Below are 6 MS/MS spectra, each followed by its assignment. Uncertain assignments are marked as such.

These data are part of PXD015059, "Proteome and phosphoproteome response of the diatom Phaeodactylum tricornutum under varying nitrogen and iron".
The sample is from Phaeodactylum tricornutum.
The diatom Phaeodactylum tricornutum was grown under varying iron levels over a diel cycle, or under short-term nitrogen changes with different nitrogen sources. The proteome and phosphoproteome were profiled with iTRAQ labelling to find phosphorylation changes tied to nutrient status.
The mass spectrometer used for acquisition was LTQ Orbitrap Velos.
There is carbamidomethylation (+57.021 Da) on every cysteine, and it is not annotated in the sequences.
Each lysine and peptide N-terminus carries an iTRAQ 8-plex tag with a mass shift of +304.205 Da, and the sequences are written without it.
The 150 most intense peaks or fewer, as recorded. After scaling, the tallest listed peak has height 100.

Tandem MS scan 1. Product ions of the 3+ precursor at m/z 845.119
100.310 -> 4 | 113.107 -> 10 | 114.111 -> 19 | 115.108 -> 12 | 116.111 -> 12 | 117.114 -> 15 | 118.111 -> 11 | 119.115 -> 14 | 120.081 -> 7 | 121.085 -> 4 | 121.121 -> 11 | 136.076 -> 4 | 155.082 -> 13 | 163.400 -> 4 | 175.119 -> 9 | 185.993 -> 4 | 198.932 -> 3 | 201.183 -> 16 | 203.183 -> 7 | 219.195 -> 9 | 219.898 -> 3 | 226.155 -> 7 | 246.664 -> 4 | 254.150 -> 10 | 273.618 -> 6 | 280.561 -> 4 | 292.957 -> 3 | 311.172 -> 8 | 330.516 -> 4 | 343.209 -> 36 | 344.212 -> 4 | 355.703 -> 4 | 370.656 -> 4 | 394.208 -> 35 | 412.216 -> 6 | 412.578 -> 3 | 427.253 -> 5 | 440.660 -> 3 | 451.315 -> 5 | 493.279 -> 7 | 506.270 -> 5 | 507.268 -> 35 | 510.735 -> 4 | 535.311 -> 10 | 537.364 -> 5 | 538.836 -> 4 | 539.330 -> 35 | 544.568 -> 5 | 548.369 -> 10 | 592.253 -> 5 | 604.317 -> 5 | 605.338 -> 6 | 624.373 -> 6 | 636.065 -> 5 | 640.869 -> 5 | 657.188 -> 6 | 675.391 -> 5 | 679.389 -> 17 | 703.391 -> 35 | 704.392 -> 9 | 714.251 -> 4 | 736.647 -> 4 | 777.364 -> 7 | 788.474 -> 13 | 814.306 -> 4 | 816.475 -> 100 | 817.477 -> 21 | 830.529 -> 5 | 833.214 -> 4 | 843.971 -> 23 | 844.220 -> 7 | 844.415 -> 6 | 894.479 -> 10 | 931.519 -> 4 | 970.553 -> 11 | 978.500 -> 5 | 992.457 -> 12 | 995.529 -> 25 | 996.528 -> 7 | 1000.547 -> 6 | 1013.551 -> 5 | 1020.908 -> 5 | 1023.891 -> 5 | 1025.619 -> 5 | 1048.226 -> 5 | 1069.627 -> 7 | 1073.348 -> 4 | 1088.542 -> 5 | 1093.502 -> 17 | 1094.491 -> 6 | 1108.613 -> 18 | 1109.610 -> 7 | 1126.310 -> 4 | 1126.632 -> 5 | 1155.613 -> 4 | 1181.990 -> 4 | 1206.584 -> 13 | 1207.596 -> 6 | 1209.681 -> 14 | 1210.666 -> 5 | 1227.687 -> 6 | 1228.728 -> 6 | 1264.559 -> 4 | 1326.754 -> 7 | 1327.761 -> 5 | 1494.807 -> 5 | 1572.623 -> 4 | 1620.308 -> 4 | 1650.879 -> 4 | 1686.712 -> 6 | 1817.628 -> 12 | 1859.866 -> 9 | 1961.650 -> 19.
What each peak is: 113.107 [tag reporter], 114.111 [tag reporter], 115.108 [tag reporter], 116.111 [tag reporter], 117.114 [tag reporter], 118.111 [tag reporter], 119.115 [tag reporter], 121.121 [tag reporter], 155.082 [PG internal], 175.119 [y1], 254.150 [PGV internal], 311.172 [PGVG internal], 343.209 [y3], 344.212 [y3 M+1], 412.216 [PGVGT internal], 507.268 [b2], 539.330 [y5], 604.317 [b3], 675.391 [a4], 679.389 [y7-98], 703.391 [b4], 704.392 [b4 M+1], 777.364 [y7], 788.474 [a5], 816.475 [b5], 817.477 [b5 M+1], 894.479 [y9-98], 970.553 [b7], 992.457 [y9], 995.529 [y10-98], 996.528 [y10-98 M+1], 1013.551 [y20^2+], 1069.627 [b8], 1093.502 [y10], 1094.491 [y10 M+1], 1206.584 [y11], 1207.596 [y11 M+1], 1209.681 [b10-18], 1210.666 [b10-18 M+1], 1227.687 [b10], 1326.754 [b11], 1327.761 [b11 M+1]
Rank 1: SDPVLPGVGTVITSQGT(+79.97)PVPAR with an M+1 precursor - confident, 99%
Modifications: phosphorylation on T17

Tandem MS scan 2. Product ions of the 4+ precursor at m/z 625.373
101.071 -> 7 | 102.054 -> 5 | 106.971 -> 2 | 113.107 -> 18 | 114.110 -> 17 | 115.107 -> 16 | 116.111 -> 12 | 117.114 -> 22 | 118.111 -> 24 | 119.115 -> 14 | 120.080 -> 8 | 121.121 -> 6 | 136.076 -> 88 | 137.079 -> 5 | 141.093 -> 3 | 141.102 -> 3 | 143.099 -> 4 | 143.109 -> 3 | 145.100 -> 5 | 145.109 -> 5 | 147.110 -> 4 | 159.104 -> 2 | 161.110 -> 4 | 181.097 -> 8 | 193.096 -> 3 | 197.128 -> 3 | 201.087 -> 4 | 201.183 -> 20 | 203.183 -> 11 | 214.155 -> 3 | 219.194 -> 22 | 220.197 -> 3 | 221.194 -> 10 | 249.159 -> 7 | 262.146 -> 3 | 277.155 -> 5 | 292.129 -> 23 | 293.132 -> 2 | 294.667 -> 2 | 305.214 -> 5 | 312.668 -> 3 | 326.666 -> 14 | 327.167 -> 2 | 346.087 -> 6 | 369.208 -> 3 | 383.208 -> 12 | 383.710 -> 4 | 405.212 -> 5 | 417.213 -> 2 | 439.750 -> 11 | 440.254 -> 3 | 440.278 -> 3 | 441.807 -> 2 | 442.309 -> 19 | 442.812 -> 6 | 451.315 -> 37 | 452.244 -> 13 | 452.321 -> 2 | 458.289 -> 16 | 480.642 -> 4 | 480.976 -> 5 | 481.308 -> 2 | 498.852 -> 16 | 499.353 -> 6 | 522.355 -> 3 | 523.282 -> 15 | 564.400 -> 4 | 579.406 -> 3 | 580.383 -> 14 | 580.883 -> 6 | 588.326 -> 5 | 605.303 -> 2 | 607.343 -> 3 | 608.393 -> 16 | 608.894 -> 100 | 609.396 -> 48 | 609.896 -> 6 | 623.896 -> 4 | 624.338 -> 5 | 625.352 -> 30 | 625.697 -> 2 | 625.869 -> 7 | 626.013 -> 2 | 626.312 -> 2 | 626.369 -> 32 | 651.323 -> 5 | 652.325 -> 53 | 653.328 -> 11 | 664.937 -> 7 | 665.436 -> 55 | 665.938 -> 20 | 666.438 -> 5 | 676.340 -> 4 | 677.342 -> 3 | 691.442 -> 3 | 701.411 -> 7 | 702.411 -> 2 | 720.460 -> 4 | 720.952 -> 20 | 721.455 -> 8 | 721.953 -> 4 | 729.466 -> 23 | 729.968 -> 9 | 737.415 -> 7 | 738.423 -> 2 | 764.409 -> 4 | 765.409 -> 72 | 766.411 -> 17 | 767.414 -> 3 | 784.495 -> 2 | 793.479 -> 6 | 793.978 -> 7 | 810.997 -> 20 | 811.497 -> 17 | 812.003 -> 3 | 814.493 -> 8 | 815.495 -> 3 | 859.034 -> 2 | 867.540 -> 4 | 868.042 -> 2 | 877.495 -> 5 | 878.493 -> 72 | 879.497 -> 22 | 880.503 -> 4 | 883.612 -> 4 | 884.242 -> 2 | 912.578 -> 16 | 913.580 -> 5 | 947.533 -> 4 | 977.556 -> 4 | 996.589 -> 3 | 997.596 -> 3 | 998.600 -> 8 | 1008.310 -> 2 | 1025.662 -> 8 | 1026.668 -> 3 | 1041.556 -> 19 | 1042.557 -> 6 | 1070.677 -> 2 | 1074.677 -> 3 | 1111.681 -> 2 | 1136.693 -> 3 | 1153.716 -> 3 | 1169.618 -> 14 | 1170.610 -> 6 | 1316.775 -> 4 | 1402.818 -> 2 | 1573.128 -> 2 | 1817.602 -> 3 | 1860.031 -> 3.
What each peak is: 101.071 [immonium Q], 102.054 [immonium E], 113.107 [tag reporter], 114.110 [tag reporter], 115.107 [tag reporter], 116.111 [tag reporter], 117.114 [tag reporter], 118.111 [tag reporter], 119.115 [tag reporter], 121.121 [tag reporter], 136.076 [immonium Y], 137.079 [immonium Y M+1], 201.087 [AE internal], 249.159 [LY-28 internal], 277.155 [LY internal], 292.129 [YQ internal], 293.132 [YQ internal M+1], 305.214 [intact tag], 405.212 [LYQ internal], 442.309 [y2^2+], 442.812 [y2^2+ M+1], 451.315 [y1], 452.244 [b1], 452.321 [y1 M+1], 498.852 [y3^2+], 499.353 [y3^2+ M+1], 523.282 [b2], 580.383 [y4^2+], 580.883 [y4^2+ M+1], 588.326 [b3-64], 608.894 [y5^2+], 609.396 [y5^2+ M+1], 609.896 [y5^2+ M+2], 652.325 [b3], 653.328 [b3 M+1], 665.436 [y6^2+], 665.938 [y6^2+ M+1], 666.438 [y6^2+ M+2], 701.411 [b4-64], 702.411 [b4-64 M+1], 720.952 [y7-17^2+], 721.455 [y7-17^2+ M+1], 721.953 [y7-17^2+ M+2], 729.466 [y7^2+], 729.968 [y7^2+ M+1], 737.415 [a4], 738.423 [a4 M+1], 765.409 [b4], 766.411 [b4 M+1], 767.414 [b4 M+2], 810.997 [y8^2+], 811.497 [y8^2+ M+1], 812.003 [y8^2+ M+2], 814.493 [b5-64], 815.495 [b5-64 M+1], 867.540 [y9^2+], 868.042 [y9^2+ M+1], 878.493 [b5], 879.497 [b5 M+1], 880.503 [b5 M+2], 883.612 [y2], 977.556 [b6-64], 1041.556 [b6], 1042.557 [b6 M+1], 1169.618 [b7], 1170.610 [b7 M+1]
Rank 1: M(+15.99)AEILYQLGYIKK - confident, 99%
Modifications: oxidation on M1

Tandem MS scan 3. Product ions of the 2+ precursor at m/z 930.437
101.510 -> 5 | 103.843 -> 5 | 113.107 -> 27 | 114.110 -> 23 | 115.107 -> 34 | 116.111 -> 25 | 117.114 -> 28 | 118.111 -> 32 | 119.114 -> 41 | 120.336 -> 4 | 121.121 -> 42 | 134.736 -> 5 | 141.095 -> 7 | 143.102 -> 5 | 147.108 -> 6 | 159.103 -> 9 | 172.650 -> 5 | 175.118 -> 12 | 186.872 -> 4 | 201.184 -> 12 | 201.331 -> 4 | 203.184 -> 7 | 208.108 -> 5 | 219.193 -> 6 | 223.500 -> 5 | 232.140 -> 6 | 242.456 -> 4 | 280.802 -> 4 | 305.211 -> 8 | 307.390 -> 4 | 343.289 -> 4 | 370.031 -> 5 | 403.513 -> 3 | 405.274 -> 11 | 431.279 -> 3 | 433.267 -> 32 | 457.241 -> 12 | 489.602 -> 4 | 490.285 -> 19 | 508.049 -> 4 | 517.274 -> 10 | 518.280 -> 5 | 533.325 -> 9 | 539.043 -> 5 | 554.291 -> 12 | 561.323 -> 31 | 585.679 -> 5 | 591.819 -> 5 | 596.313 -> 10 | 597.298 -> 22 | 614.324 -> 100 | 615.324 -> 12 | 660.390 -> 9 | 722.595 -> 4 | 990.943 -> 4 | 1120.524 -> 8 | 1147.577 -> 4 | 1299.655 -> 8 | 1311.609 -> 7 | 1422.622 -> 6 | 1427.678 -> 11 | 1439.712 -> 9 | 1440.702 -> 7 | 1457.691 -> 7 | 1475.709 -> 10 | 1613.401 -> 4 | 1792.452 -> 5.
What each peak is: 113.107 [tag reporter], 114.110 [tag reporter], 115.107 [tag reporter], 116.111 [tag reporter], 117.114 [tag reporter], 118.111 [tag reporter], 119.114 [tag reporter], 121.121 [tag reporter], 175.118 [y1], 232.140 [y2], 305.211 [intact tag], 405.274 [a1], 433.267 [b1], 490.285 [b2], 517.274 [y5], 518.280 [y5 M+1], 533.325 [a3], 561.323 [b3], 596.313 [y6-18], 597.298 [y6-17], 614.324 [y6], 615.324 [y6 M+1], 660.390 [b4], 1422.622 [b12-18]
Rank 1: QGAVTGSSSS(+79.97)PPSTGR - leaning, 70%; alternatively QGAVTGSS(+79.97)SSPPSTGR - doubtful, 5%; alternatively QGAVTGS(+79.97)SSSPPSTGR - doubtful, 5%; alternatively QGAVT(+79.97)GSSSSPPSTGR - doubtful, 5%
The fragments leave the site open.

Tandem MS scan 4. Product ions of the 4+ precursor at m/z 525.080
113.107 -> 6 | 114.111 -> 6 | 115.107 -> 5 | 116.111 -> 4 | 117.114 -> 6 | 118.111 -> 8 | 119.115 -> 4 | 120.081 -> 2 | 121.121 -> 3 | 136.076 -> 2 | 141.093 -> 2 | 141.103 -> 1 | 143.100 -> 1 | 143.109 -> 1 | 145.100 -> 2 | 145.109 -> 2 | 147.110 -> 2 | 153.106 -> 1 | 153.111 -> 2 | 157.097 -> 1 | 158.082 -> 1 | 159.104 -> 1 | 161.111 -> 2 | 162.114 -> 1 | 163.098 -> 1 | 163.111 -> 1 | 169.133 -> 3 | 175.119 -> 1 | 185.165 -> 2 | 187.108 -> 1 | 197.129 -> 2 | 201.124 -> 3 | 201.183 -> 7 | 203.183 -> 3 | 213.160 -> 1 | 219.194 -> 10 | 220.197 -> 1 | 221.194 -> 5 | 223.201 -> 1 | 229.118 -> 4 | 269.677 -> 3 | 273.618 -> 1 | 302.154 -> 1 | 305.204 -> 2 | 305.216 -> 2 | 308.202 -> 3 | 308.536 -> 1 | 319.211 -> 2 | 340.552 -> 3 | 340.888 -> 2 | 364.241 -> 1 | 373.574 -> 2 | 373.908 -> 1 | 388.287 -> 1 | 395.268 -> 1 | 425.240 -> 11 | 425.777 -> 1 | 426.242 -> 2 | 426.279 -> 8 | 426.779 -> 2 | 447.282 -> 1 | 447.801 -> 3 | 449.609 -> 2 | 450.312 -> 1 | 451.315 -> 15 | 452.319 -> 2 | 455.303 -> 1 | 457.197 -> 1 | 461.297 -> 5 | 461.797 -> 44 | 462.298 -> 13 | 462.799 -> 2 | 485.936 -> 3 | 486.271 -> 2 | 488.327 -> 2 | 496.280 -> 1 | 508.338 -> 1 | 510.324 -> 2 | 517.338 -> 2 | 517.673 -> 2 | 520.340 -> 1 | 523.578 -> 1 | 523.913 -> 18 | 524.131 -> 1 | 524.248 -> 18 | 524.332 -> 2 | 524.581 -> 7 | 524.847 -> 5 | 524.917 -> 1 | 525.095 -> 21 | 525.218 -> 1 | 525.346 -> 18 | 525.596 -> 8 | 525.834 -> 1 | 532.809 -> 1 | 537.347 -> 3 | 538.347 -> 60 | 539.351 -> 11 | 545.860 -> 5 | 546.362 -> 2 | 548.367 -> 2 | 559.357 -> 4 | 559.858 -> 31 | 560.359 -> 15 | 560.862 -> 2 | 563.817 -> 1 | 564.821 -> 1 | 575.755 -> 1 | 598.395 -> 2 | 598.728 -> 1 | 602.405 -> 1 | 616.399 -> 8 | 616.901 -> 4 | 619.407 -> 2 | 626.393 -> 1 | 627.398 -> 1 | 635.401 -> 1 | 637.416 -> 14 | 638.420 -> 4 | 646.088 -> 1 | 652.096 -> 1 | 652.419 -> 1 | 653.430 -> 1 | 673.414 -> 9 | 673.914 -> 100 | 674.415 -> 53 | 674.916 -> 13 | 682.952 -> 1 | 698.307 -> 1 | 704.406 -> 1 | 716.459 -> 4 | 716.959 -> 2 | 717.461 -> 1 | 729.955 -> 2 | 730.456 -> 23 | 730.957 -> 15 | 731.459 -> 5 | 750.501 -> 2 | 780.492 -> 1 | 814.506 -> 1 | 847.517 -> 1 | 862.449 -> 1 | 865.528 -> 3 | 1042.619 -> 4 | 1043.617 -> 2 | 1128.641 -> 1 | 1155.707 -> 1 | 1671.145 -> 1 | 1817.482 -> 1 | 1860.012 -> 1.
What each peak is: 113.107 [tag reporter], 114.111 [tag reporter], 115.107 [tag reporter], 116.111 [tag reporter], 117.114 [tag reporter], 118.111 [tag reporter], 119.115 [tag reporter], 121.121 [tag reporter], 169.133 [PV-28 internal], 185.165 [VI-28 internal], 187.108 [VS internal], 197.129 [PV internal], 201.124 [ID-28 internal], 213.160 [VI internal], 229.118 [ID internal], 269.677 [y2^2+], 305.216 [intact tag], 319.211 [y3^2+], 425.240 [PVID internal], 426.242 [PVID internal M+1], 426.279 [b3^2+], 426.779 [b3^2+ M+1], 451.315 [y1], 452.319 [y1 M+1], 461.797 [b4^2+], 462.298 [b4^2+ M+1], 462.799 [b4^2+ M+2], 510.324 [b5^2+], 520.340 [y2-18], 538.347 [y2], 539.351 [y2 M+1], 559.858 [b6^2+], 560.359 [b6^2+ M+1], 560.862 [b6^2+ M+2], 616.399 [b7^2+], 616.901 [b7^2+ M+1], 619.407 [y3-18], 637.416 [y3], 638.420 [y3 M+1], 673.914 [b8^2+], 674.415 [b8^2+ M+1], 674.916 [b8^2+ M+2], 730.456 [b9^2+], 730.957 [b9^2+ M+1], 731.459 [b9^2+ M+2], 750.501 [y4], 814.506 [b11-18^2+], 847.517 [y5-18], 865.528 [y5]
Rank 1: GGKAPVIDLVSK with an M+1 precursor - confident, 99%
Modifications: only the fixed ones

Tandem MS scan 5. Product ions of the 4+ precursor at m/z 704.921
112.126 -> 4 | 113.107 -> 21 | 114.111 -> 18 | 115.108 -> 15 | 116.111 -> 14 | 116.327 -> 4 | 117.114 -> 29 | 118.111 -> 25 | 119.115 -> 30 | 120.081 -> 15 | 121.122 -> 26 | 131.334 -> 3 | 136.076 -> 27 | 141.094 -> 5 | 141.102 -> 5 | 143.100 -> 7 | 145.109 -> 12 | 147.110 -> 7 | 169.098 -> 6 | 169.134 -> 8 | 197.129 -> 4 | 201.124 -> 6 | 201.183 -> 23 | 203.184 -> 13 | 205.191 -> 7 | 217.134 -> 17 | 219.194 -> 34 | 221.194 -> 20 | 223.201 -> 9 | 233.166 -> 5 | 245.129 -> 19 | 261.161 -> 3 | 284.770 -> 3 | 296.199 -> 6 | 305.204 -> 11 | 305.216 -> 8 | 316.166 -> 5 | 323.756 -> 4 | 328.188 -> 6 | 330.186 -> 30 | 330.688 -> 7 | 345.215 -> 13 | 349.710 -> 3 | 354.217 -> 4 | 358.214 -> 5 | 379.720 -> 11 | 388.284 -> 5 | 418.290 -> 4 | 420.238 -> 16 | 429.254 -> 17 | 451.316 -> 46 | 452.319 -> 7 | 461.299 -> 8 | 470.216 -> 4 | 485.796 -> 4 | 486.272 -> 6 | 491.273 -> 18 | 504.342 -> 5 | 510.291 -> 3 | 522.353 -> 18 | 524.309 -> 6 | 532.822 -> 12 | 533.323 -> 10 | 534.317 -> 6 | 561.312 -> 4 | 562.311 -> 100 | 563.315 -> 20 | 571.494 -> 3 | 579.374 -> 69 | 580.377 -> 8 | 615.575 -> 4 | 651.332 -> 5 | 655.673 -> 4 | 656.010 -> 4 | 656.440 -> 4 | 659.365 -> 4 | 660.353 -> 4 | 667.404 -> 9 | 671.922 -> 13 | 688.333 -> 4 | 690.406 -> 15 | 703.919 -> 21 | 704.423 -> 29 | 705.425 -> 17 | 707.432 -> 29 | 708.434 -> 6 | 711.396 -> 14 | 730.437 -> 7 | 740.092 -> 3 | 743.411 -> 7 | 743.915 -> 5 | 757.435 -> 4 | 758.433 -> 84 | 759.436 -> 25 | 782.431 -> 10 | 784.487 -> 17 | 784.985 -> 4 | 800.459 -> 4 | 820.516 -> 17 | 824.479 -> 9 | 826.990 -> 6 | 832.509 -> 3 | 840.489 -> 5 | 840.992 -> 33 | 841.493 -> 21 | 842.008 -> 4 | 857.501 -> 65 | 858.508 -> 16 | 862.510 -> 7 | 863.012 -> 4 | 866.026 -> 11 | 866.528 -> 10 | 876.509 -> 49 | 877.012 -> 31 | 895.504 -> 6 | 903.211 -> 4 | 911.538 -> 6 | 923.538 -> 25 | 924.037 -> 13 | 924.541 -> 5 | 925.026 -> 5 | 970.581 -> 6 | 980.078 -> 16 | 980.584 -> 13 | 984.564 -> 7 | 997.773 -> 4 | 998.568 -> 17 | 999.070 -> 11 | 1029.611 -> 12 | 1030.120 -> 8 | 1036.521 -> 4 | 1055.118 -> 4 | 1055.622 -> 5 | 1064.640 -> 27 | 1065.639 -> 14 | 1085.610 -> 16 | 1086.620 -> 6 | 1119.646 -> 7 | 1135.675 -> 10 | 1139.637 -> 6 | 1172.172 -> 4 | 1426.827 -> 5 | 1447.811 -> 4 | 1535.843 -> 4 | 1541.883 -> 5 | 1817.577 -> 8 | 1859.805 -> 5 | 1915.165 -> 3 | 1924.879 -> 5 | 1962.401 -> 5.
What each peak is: 113.107 [tag reporter], 114.111 [tag reporter], 115.108 [tag reporter], 116.111 [tag reporter], 117.114 [tag reporter], 118.111 [tag reporter], 119.115 [tag reporter], 121.122 [tag reporter], 136.076 [immonium Y], 141.102 [AP-28 internal], 169.098 [AP internal], 169.134 [PV-28 internal], 197.129 [PV internal], 217.134 [PF-28 internal], 233.166 [FL-28 internal], 245.129 [PF internal], 261.161 [FL internal], 296.199 [PVV internal], 305.216 [intact tag], 316.166 [APF internal], 328.188 [VID internal], 354.217 [y4^2+], 358.214 [PFL internal], 420.238 [b1], 429.254 [APFL internal], 451.316 [y1], 452.319 [y1 M+1], 486.272 [PFLQ internal], 491.273 [b2], 504.342 [y2-18], 522.353 [y2], 524.309 [y7-17^2+], 532.822 [y7^2+], 533.323 [y7^2+ M+1], 534.317 [a3], 562.311 [b3], 563.315 [b3 M+1], 579.374 [y3], 580.377 [y3 M+1], 659.365 [b4], 667.404 [YKA internal], 690.406 [y4-17], 707.432 [y4], 708.434 [y4 M+1], 711.396 [DYK internal], 730.437 [a5], 758.433 [b5], 759.436 [b5 M+1], 782.431 [DYKA internal], 784.487 [y9^2+], 784.985 [y9^2+ M+1], 820.516 [y5], 824.479 [IDYK internal], 840.992 [b10^2+], 841.493 [b10^2+ M+1], 842.008 [b10^2+ M+2], 857.501 [b6], 858.508 [b6 M+1], 866.026 [y10^2+], 866.528 [y10^2+ M+1], 876.509 [b11^2+], 877.012 [b11^2+ M+1], 923.538 [y11^2+], 924.037 [y11^2+ M+1], 924.541 [y11^2+ M+2], 925.026 [b12^2+], 970.581 [b7], 980.078 [y12^2+], 980.584 [y12^2+ M+1], 998.568 [b13^2+], 999.070 [b13^2+ M+1], 1029.611 [y13^2+], 1030.120 [y13^2+ M+1], 1055.118 [b14^2+], 1055.622 [b14^2+ M+1], 1064.640 [y7], 1065.639 [y7 M+1], 1085.610 [b8], 1086.620 [b8 M+1], 1135.675 [y8]
Rank 1: DAAPVVIDYKAPFLQGAK with an M+1 precursor - confident, 99%
Modifications: only the fixed ones

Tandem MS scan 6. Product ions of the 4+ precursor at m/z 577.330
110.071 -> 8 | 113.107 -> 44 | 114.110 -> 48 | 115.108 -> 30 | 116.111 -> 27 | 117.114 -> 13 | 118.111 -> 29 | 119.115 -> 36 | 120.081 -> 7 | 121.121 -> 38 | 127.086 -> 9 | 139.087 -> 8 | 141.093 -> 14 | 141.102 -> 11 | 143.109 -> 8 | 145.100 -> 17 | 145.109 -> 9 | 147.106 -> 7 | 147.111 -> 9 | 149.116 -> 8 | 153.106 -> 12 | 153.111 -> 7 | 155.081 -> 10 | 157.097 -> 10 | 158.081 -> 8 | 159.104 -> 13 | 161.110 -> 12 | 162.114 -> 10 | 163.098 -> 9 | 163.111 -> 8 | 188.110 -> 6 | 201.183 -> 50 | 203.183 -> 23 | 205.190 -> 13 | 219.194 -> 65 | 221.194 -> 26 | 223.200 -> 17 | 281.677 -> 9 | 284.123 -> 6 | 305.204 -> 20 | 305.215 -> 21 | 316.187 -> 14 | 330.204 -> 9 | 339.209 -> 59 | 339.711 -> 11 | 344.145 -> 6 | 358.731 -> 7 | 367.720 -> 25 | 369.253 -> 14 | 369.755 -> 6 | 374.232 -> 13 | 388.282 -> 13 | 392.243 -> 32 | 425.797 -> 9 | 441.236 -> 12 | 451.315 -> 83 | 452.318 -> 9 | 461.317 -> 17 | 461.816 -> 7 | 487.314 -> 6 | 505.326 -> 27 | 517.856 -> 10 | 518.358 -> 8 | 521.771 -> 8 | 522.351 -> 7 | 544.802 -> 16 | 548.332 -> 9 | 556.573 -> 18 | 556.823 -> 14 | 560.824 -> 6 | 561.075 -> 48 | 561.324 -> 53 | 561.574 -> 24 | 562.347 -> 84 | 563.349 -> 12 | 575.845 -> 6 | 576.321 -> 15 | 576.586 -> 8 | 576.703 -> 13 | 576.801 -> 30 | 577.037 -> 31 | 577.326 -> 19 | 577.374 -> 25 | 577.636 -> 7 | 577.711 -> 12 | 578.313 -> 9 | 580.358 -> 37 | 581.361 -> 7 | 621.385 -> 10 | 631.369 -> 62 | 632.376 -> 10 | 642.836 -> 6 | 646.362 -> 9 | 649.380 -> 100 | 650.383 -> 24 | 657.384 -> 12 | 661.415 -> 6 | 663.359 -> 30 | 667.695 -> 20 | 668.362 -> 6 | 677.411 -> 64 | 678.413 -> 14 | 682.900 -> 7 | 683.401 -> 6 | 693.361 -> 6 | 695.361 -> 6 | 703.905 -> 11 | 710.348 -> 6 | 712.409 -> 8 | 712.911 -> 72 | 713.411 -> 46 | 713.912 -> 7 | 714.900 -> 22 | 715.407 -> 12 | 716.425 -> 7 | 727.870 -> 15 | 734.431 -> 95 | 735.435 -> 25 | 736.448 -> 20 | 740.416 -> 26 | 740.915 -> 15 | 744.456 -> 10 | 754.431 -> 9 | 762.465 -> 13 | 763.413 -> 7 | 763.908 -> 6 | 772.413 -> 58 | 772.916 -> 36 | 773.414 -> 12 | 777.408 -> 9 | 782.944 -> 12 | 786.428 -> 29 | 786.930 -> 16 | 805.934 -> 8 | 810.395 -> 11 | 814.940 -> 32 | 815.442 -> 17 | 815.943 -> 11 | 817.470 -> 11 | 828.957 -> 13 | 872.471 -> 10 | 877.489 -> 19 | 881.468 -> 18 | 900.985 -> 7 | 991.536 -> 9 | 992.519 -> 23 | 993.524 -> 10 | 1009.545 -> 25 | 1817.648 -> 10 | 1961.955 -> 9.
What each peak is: 113.107 [tag reporter], 114.110 [tag reporter], 115.108 [tag reporter], 116.111 [tag reporter], 117.114 [tag reporter], 118.111 [tag reporter], 119.115 [tag reporter], 121.121 [tag reporter], 127.086 [GP-28 internal], 155.081 [GP internal], 281.677 [y2-18^2+], 284.123 [GPE internal], 305.215 [intact tag], 330.204 [y3-18^2+], 339.209 [y3^2+], 339.711 [y3^2+ M+1], 344.145 [IDD internal], 367.720 [y4^2+], 392.243 [b1], 441.236 [y5^2+], 451.315 [y1], 452.318 [y1 M+1], 487.314 [b2-18], 505.326 [b2], 548.332 [DK internal], 561.075 [parent-64^4+], 561.324 [parent-64^4+ M+1], 561.574 [parent-64^4+ M+2], 562.347 [b3], 563.349 [b3 M+1], 580.358 [y2], 581.361 [y2 M+1], 621.385 [a4], 631.369 [b4-18], 632.376 [b4-18 M+1], 649.380 [b4], 650.383 [b4 M+1], 657.384 [y6^2+], 663.359 [DDK internal], 677.411 [y3], 678.413 [y3 M+1], 682.900 [y7-64^2+], 683.401 [y7-64^2+ M+1], 695.361 [DKM(+15.99) internal], 703.905 [b8-18^2+], 712.911 [b8^2+], 713.411 [b8^2+ M+1], 713.912 [b8^2+ M+2], 714.900 [y7^2+], 715.407 [y7^2+ M+1], 716.425 [y4-18], 734.431 [y4], 735.435 [y4 M+1], 736.448 [y4 M+2], 740.416 [y8-64^2+], 740.915 [y8-64^2+ M+1], 744.456 [b5-18], 762.465 [b5], 763.413 [y8-18^2+], 763.908 [y8-18^2+ M+1], 772.413 [y8^2+], 772.916 [y8^2+ M+1], 773.414 [y8^2+ M+2], 786.428 [b9^2+], 786.930 [b9^2+ M+1], 805.934 [b10-18^2+], 810.395 [DDKM(+15.99) internal], 814.940 [b10^2+], 815.442 [b10^2+ M+1], 815.943 [b10^2+ M+2], 817.470 [y5-64], 828.957 [y9^2+], 872.471 [y10^2+], 877.489 [b6], 881.468 [y5], 900.985 [y11^2+], 992.519 [b7], 993.524 [b7 M+1]
Rank 1: SLGSIDDKM(+15.99)GPEK with an M+1 precursor - confident, 99%
Modifications: oxidation on M9